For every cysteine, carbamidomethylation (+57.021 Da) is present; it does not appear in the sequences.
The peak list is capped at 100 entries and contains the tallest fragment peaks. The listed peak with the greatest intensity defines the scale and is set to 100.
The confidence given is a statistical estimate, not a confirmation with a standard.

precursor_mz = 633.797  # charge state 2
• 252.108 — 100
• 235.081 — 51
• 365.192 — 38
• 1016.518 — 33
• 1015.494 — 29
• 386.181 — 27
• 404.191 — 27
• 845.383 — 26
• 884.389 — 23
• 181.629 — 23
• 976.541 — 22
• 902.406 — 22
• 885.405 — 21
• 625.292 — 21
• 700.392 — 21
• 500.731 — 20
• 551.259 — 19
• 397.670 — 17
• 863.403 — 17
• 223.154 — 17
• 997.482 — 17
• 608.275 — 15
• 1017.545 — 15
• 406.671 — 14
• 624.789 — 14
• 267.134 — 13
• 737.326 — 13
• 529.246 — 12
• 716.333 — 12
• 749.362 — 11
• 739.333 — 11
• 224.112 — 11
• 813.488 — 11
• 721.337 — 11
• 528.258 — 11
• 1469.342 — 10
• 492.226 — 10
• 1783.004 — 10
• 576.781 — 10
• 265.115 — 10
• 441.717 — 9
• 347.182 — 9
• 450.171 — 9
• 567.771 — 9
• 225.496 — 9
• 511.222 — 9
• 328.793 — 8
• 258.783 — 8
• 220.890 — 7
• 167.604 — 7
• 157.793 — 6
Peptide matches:
  NHLYSTFHTF (confidence 99%)
PTMs: none; Formula: C60H79N15O16; Theoretical neutral mass: 1265.5829 Da; Bond coverage: 7 of 9; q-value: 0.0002; Protein: Probable circularly permuted 1,3-beta-glucanase YJL171C (TOH1, P46992); Location: 272-281; Measured neutral mass: 1265.579 Da
Interpreted peaks: 224.11: a2, 235.08: b2-NH3, 252.11: b2, 267.13: y2, 347.18: b3-H2O, 365.19: b3, 386.18: y3-H2O, 404.19: y3, 492.23: b8-NH3++, 500.73: b8++, 511.22: b4-NH3, 528.26: b4, 551.26: y4, 567.77: y9-H2O++, 576.78: y9++, 624.79: precursor-H2O++, 625.29: precursor-NH3++, 716.33: b6, 721.34: y6-H2O, 739.33: y6, 845.38: b7-H2O, 863.40: b7, 884.39: y7-H2O, 902.41: y7, 997.48: y8-H2O, 1015.49: y8

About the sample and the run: The biological material was derived from Saccharomyces cerevisiae. Experimental condition: strain: BY4741; material: isolated vacuoles; genotype: vps35 deletion; time: stationary phase. Protease used: trypsin. Acquisition details: instrument Orbitrap Eclipse, fragmentation HCD.